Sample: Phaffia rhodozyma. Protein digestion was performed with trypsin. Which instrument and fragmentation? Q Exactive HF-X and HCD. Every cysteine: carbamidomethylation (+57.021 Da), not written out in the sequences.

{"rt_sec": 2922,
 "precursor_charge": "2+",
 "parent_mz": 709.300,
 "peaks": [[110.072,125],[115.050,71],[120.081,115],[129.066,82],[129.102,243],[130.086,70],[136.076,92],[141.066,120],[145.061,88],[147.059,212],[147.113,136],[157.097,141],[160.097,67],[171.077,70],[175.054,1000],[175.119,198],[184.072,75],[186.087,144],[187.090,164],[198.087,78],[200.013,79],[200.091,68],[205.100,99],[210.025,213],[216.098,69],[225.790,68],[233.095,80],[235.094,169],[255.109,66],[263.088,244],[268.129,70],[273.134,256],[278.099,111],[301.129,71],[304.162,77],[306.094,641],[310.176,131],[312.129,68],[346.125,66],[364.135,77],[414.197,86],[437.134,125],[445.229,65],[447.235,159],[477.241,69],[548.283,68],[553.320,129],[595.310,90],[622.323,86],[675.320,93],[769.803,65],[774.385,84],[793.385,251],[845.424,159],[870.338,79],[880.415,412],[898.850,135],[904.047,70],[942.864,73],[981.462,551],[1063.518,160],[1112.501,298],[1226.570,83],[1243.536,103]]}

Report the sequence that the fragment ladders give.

Converting the precursor at m/z 709.300 (2+) to neutral mass gives 1416.585 Da.

y ladder from the C-terminus, baseline water + proton = 19.018:
y1 147.113: +128.095 = K
y2 310.176: +163.063 = Y
y3 447.235: +137.059 = H
y4 548.283: +101.048 = T
y 793.385: +245.102 = perhaps M + N (order unknown)
y 880.415: +87.030 = S
y 981.462: +101.047 = T
y 1112.501: +131.039 = M
y 1243.536: +131.035 = M
The gap from the last y ion to the whole peptide (MH+) is 174.06, which corresponds to perhaps S + S

In the b series, reading runs from the N-terminus and begins at a proton (1.007):
b 175.054: +174.047 = perhaps S + S
b 306.094: +131.040 = M
b 437.134: +131.040 = M

Sequence with mass gaps: {174.047}MMTS{245.102}THYK.

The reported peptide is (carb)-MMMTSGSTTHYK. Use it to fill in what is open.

- (carb)-M: calculated 174.046, observed 174.047
- GST: calculated 245.101, observed 245.102
Total: 1416.584 Da calculated, 1416.585 Da from the precursor.

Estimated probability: 90%
Peak annotations:
110.072	imm H
129.102	y1-H2O
130.086	y1-NH3
136.076	imm Y
145.061	internal SG
147.059	a1
147.113	y1
175.054	b1
205.100	internal MT-CO
233.095	internal MT
235.094	internal MM-CO
263.088	internal MM
273.134	internal HY-CO
278.099	a2
301.129	internal HY
306.094	b2
310.176	y2
346.125	internal MMT-H2O
364.135	internal MMT
437.134	b3
447.235	y3
548.283	y4
793.385	y7
880.415	y8
981.462	y9
1112.501	y10
1243.536	y11